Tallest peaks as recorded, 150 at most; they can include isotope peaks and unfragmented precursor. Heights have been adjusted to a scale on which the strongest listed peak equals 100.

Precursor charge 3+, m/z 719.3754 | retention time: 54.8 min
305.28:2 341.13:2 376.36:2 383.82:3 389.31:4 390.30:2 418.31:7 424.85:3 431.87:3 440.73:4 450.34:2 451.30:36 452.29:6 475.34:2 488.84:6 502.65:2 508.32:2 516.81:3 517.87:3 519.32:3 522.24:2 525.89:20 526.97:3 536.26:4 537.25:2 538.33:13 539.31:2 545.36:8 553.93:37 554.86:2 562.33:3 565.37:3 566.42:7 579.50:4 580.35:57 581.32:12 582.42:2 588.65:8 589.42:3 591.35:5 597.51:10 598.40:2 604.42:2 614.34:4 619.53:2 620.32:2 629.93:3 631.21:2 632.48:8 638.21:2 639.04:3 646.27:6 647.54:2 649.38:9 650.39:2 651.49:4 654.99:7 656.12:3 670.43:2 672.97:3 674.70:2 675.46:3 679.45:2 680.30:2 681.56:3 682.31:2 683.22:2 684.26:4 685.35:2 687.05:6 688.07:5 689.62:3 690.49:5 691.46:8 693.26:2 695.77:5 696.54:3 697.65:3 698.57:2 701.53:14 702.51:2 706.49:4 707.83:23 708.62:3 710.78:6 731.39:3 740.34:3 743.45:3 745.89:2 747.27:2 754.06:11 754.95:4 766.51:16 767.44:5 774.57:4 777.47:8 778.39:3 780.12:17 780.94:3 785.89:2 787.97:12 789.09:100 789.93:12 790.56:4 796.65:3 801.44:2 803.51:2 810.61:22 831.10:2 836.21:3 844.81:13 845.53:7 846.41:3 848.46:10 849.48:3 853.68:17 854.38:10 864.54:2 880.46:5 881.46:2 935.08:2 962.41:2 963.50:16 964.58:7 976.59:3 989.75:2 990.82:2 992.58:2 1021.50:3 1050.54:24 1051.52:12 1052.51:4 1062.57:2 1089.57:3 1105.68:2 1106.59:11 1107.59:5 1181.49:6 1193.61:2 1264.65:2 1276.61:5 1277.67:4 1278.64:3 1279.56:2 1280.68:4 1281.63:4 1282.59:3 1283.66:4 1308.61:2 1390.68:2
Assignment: [+304.2071]-SGSIGAADSPENWEK[+304.2071]
Estimated confidence: high
Modifications: a TMTpro tag on the N-terminus and a TMTpro tag on K15
Molecular formula: C81[13C]14H148N20[15N]4O32
Precursor error: +0.1 ppm
Explained intensity: 51%
Bonds covered: 12 of 14
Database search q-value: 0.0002
Protein match: Abasic site processing protein HMCES (HMCES, Q96FZ2)
Protein's organism: Homo sapiens
Precursor neutral mass: 2155.104 Da
Order not fixed by the main ion series: S1-G2, P10-E11
Fragment ions: y(1) (451.30), y(2) (580.35), y(3) (766.51), y(4) (880.46), y(6) (1106.59), y(6) 2+ (553.93), y(7) (1193.61), y(7) 2+ (597.51), y(8) (1308.61), y(13) 2+ (854.38), b(3) (536.26), b(4) (649.38), b(5) (706.49), b(6) (777.47), b(7) (848.46), b(8) (963.50), b(9) (1050.54), b(9) 2+ (525.89), b(11) (1276.61), b(12) (1390.68), b(13) 2+ (789.09), b(14) 2+ (853.68), y(2)-H2O (562.33), y(6)-NH3 (1089.57), b(13)-H2O 2+ (780.12), y(1) iso1 (452.29), y(2) iso1 (581.32), b(4) iso1 (650.39), y(3) iso1 (767.44), b(6) iso1 (778.39), b(7) iso1 (849.48), y(4) iso1 (881.46), b(8) iso1 (964.58), b(9) iso1 (1051.52), y(6) iso1 (1107.59), b(11) iso1 (1277.67)

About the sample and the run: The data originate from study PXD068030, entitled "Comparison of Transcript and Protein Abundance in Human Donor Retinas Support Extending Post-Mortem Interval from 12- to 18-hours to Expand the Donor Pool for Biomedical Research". The sample under study is from Homo sapiens. Sample details: material: retina (macular punch inferior to fovea); mixed in multiplex: post-mortem interval 12 h and 18 h, 7 donors; fraction: high pH fraction 21% acetonitrile. The proteins were cleaved with trypsin. The spectra come from Orbitrap Eclipse, and fragmentation was by CID. Fragment m/z values are accurate only to about 0.5.